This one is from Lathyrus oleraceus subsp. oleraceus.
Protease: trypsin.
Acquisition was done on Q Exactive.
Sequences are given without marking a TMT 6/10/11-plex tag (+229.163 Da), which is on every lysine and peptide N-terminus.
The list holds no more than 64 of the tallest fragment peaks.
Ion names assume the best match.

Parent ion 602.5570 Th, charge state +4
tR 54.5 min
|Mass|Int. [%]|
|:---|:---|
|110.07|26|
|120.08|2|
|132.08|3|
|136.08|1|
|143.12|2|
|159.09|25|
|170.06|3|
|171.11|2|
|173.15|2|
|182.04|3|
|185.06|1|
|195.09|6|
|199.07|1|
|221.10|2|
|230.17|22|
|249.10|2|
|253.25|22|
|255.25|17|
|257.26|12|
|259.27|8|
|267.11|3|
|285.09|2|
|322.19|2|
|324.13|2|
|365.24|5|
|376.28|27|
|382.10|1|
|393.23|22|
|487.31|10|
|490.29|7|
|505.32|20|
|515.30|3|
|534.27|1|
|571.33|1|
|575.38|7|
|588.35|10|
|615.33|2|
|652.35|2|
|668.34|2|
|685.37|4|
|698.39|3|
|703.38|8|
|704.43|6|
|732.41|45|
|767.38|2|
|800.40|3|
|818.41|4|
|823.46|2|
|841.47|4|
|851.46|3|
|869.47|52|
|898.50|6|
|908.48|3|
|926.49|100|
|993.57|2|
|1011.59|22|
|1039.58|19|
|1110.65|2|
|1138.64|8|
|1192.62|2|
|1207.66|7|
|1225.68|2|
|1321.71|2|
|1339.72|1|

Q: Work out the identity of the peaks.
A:
110.07 immonium H
136.08 immonium Y
143.12 internal GI-CO
159.09 immonium W
171.11 internal GI
195.09 internal HG
230.17 cleaved tag
249.10 internal EH-H2O
267.11 internal EH
324.13 internal EHG
365.24 a1
376.28 y1
393.23 b1
487.31 y2-H2O
490.29 b2
505.32 y2
534.27 internal PIEHG
575.38 a3
588.35 y3-CH4SO
652.35 y3
703.38 y4-CH4SO
732.41 b4
767.38 y4
818.41 y5-CH4SO
851.46 b5-H2O
869.47 b5
898.50 a6
908.48 b6-H2O
926.49 b6
1011.59 a7
1039.58 b7
1110.65 a8
1138.64 b8
1207.66 b9-H2O
1225.68 b9
1321.71 b10-H2O
1339.72 b10

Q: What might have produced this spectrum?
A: YPIEHGIVSNWDDM(ox)EK - 99%

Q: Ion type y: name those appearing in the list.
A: y1, y2, y3 and y4.

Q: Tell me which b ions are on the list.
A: b1, b2, b4, b5, b6, b7, b8, b9 and b10.

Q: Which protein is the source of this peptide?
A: Actin-1 (P30164, Pisum sativum), residues 70 to 85; it is shared, with other genes numbering 11.